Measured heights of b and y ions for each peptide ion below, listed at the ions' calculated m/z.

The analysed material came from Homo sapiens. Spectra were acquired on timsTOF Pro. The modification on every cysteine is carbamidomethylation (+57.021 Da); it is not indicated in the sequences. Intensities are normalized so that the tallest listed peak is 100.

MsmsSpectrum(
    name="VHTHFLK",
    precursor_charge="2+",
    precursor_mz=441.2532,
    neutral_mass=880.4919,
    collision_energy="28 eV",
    masses=np.array([237.1346,338.1823,407.2653,475.2412,544.3242,622.3096,645.3719,782.4308]),
    heights=np.array([88.8,100.0,40.1,88.1,41.5,50.0,48.7,73.7]),
    ann=["b2","b3","y3","b4","y4","b5","y5","y6"]
)

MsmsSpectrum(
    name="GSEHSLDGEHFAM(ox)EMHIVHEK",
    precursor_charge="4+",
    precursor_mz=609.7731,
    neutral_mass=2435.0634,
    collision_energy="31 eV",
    masses=np.array([411.1623,447.2367,611.2784,625.3668,694.3285,726.3053,762.4257,772.3095,783.3268,912.3694,1012.4355,1022.5088,1049.4282,1169.5442]),
    heights=np.array([55.1,72.0,16.8,87.8,55.1,64.5,79.4,100.0,54.2,90.7,66.4,67.3,88.8,29.0]),
    ann=["b4","y7++","b6","y5","y11++","b7","y6","b14++","b8","b9","b18++","y8","b10","y9"]
)

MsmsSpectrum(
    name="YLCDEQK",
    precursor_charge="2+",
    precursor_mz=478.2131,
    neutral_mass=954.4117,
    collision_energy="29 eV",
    masses=np.array([275.1714,404.2140,437.1853,519.2409,552.2123,679.2715,681.2549,792.3557]),
    heights=np.array([22.1,40.9,15.9,16.9,27.0,100.0,19.4,70.4]),
    ann=["y2","y3","b3","y4","b4","y5","b5","y6"]
)

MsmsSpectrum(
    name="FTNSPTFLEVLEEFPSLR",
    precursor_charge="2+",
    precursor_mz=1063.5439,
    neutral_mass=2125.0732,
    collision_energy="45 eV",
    masses=np.array([472.2878,547.2511,619.3562,877.4414,908.4512,990.5255,1089.5939,1136.5623,1331.7206,1676.8894]),
    heights=np.array([50.7,87.5,100.0,34.0,84.0,51.4,33.3,27.1,24.3,52.8]),
    ann=["y4","b5","y5","y7","b8","y8","y9","b10","y11","y14"]
)

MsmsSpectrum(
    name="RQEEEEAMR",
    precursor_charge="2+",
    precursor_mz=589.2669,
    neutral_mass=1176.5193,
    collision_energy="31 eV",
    masses=np.array([377.1966,414.2096,764.3243,801.3373,893.3669,1003.4149,1021.4255]),
    heights=np.array([69.5,49.5,66.7,74.3,100.0,64.7,69.5]),
    ann=["y3","b3","y6","b6","y7","b8","y8"]
)

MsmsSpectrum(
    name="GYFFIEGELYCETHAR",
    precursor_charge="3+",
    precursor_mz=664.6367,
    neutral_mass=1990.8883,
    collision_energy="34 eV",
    masses=np.array([368.1605,383.2150,468.7032,484.2627,515.2289,525.2453,589.7666,613.3052,618.2773,628.3130,682.7986,739.3406,773.3359,812.8749,814.3770,886.4091,936.3992,1049.4833,1178.5259,1235.5474,1364.5900]),
    heights=np.array([26.1,31.5,95.7,57.6,32.6,100.0,78.3,40.2,34.2,24.5,37.5,46.2,72.3,44.0,89.1,37.0,77.2,77.7,33.7,48.4,47.3]),
    ann=["b3","y3","y7++","y4","b4","y8++","y9++","y5","y10++","b5","y11++","y12++","y6","y13++","b7","y14++","y7","y8","y9","y10","y11"]
)

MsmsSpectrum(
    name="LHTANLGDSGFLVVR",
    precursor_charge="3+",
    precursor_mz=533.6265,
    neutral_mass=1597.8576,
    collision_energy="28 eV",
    masses=np.array([251.1503,373.2558,475.2587,486.3398,537.2780,633.4083,650.3621,663.3461,690.4297,707.3835,777.4617,822.4105,892.4887,909.4424,949.5101,966.4639,1062.5942]),
    heights=np.array([65.4,51.9,54.9,59.9,39.5,58.0,74.7,50.0,100.0,40.7,82.7,41.4,52.5,38.9,72.2,30.9,27.1]),
    ann=["b2","y3","y9++","y4","b5","y5","b6","b13++","y6","b7","y7","b8","y8","b9","y9","b10","y10"]
)